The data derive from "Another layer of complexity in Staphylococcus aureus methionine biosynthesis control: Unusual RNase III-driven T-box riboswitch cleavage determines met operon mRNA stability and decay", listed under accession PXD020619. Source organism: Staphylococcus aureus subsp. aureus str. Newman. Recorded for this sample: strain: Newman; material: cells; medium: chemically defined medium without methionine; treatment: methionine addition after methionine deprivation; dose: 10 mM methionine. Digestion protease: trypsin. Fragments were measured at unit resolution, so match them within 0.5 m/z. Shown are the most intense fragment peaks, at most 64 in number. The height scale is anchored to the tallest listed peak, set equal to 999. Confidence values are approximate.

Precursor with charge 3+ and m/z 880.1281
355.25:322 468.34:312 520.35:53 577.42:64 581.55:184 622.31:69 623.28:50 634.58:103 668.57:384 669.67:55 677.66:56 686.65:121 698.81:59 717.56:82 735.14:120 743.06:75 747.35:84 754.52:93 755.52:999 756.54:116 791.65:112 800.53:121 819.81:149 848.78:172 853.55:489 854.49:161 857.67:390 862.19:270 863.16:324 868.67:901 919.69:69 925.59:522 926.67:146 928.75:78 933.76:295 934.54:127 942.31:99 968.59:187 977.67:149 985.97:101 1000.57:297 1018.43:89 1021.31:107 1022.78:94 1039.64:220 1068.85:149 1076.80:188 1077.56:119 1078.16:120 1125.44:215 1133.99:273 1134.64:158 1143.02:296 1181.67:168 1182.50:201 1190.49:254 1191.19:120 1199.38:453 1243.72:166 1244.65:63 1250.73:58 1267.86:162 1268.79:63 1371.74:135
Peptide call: K[Label:13C(6)15N(2)]PTQNYIFNEQNNNGLSSLIIGR[Label:13C(6)15N(4)] (confidence 99%)
Mods: a heavy SILAC label on K1 and a heavy SILAC label on R23; Theoretical neutral mass: 2637.3630 Da; Precursor mass error: -0.2 ppm; Explained intensity: 59%; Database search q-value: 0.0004; Protein: non-specific protein-tyrosine kinase (capB, A0A0H3K5M2); Protein positions: 85-107; Neutral mass: 2637.362 Da; Order not fixed by the main ion series: K1-I7, N9-E10, G22-R23
Peak annotations:
- y3+, 355.25
- y4+, 468.34
- y5+, 581.55
- y6+, 668.57
- y7+, 755.52
- y8+, 868.67
- y9+, 925.59
- y10+, 1039.64
- y10++, 520.35
- y12+, 1267.86
- y12++, 634.58
- y13++, 698.81
- b7+, 853.55
- b8+, 1000.57
- b10+, 1243.72
- b10++, 622.31
- b11+, 1371.74
- b11++, 686.65
- b13++, 800.53
- b14++, 857.67
- b17++, 985.97
- b21++, 1199.38
- y12-NH3+, 1250.73
- b13-H2O++, 791.65
- y6+ 13C, 669.67
- y7+ 13C, 756.54
- b7+ 13C, 854.49
- y9+ 13C, 926.67
- b10+ 13C, 1244.65
- y12+ 13C, 1268.79